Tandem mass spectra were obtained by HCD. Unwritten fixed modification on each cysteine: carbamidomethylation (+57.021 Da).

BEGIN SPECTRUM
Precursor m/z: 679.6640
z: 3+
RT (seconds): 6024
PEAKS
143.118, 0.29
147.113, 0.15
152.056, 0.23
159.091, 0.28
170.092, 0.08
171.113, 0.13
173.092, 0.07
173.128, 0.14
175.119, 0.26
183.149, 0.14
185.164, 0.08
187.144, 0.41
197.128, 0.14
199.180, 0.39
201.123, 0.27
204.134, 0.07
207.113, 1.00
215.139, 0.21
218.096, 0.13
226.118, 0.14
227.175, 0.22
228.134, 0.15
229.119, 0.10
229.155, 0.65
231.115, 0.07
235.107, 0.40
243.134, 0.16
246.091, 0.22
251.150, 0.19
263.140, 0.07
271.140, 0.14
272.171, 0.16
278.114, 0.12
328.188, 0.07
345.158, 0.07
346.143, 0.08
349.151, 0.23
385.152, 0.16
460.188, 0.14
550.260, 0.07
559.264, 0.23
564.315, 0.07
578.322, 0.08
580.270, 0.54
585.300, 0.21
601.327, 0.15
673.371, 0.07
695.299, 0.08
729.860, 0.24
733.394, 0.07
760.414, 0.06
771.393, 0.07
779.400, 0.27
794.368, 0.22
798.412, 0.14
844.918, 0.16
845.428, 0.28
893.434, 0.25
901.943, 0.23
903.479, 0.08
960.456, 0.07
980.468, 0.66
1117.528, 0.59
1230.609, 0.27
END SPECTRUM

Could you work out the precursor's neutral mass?
Computed: 2035.970 Da. Method: (m/z − 1.00728) × 3.

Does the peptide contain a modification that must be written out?
No, there is none to report.

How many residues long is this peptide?
Its length is 17 residues.

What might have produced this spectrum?
AYNMVDIIHSVVDEREF (confident)

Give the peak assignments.
207.113	a2
980.468	y8
1117.528	y9
580.270	y4
235.107	b2
199.180	internal II-CO
779.400	y13++
1230.609	y10
201.123	internal DI-CO
893.434	y7
729.860	y12++
349.151	b3
901.943	y15++
559.264	y9++
227.175	internal II
246.091	internal NM
794.368	y6
251.150	internal IH
844.918	y14++
226.118	y3++
460.188	internal NMVD
218.096	internal NM-CO
278.114	internal YN
229.119	internal DI
695.299	y5
346.143	internal MVD
328.188	internal VDI
345.158	internal NMV
550.260	y9-H2O++
231.115	internal MV

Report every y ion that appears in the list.
y3, y4, y5, y6, y7, y8, y9, y10, y12, y13, y14 and y15.